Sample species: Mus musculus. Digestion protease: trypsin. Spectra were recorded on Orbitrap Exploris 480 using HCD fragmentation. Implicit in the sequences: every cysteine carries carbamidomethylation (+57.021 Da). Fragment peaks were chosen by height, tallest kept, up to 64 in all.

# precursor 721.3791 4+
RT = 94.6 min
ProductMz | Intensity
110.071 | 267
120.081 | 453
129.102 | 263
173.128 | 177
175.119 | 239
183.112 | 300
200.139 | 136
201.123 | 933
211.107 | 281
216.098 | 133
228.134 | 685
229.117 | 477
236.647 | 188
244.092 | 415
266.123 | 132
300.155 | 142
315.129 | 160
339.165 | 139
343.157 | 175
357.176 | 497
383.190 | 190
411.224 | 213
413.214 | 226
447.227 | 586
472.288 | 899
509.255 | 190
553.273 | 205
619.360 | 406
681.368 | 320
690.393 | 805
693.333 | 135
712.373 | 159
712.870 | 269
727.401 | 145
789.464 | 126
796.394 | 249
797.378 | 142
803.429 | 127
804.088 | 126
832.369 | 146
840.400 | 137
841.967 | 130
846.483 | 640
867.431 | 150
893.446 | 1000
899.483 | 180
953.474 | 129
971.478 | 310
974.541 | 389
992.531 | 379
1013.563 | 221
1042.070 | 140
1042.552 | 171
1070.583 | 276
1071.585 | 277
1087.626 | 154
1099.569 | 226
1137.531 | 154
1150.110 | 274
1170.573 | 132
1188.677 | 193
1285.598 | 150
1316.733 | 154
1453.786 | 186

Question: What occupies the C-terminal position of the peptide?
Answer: Arginine, written R.

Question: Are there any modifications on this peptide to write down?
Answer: No, nothing to report.

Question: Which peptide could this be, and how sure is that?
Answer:
1. INEVQTDVSVDTKHQTLQGVAFPISR, confident

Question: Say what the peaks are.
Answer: 110.071 Imm-H | 120.081 Imm-F | 173.128 IS-CO internal | 175.119 y1 | 183.112 IS-H2O internal | 200.139 a2 | 201.123 IS internal | 211.107 b2-NH3 | 216.098 NE-CO internal | 228.134 b2 | 229.117 EV internal | 236.647 y4++ | 244.092 NE internal | 266.123 HQ internal | 339.165 b3-H2O | 357.176 b3 | 472.288 y4 | 619.360 y5 | 690.393 y6 | 727.401 y13++ | 789.464 y7 | 841.967 y15++ | 846.483 y8 | 899.483 y16++ | 974.541 y9 | 992.531 y18++ | 1042.070 y19++ | 1087.626 y10 | 1150.110 y21++ | 1188.677 y11 | 1316.733 y12 | 1453.786 y13
Further peaks fit a co-eluting peptide: EANIHQFIDSLPDKYNTR (3+, m/z 721.03): 315.129 b3 | 553.273 y4 | 681.368 y5 | 693.333 b6 | 796.394 y6 | 840.400 b7 | 893.446 y7